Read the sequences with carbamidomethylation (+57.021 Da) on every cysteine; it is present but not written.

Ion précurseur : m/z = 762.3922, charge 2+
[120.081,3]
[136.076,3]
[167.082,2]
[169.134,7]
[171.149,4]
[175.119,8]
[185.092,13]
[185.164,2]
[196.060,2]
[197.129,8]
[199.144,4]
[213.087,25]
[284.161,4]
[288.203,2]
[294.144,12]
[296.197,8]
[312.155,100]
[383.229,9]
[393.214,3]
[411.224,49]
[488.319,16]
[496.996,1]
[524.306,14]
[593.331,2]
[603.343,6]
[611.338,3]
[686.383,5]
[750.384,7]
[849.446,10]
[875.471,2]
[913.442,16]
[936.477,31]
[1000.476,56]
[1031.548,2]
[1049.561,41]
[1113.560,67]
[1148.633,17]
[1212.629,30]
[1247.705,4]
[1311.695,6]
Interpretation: DPVVLSYM(ox)DSLLR
Estimated probability: 99%
Chemical formula: C67H110N16O22S | Calculated mass: 1522.7701 Da | Precursor mass error: -0.2 ppm | Share of listed intensity explained: 98% | Cleavages seen: 10 of 12
Fragment assignments:
ion	m/z
y1	175.119
y2	288.203
y4	488.319
y5	603.343
y6	750.384
y7	913.442
y8	1000.476
y9	1113.560
y10	1212.629
y11	1311.695
b2	213.087
b3	312.155
b4	411.224
b5	524.306
b6	611.338
y6-CH4SO	686.383
y7-CH4SO	849.446
y8-CH4SO	936.477
y9-CH4SO	1049.561
y10-CH4SO	1148.633
y11-CH4SO	1247.705
b3-H2O	294.144
b4-H2O	393.214
b6-H2O	593.331
a2	185.092
a3	284.161
a4	383.229
int(PV-CO)	169.134
int(VV-CO)	171.149
int(PV)	197.129
int(VV)	199.144
int(PVV)	296.197
imm. Y	136.076

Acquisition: Origin (species): Homo sapiens. The digest was prepared with trypsin. Precursor fragmentation: HCD.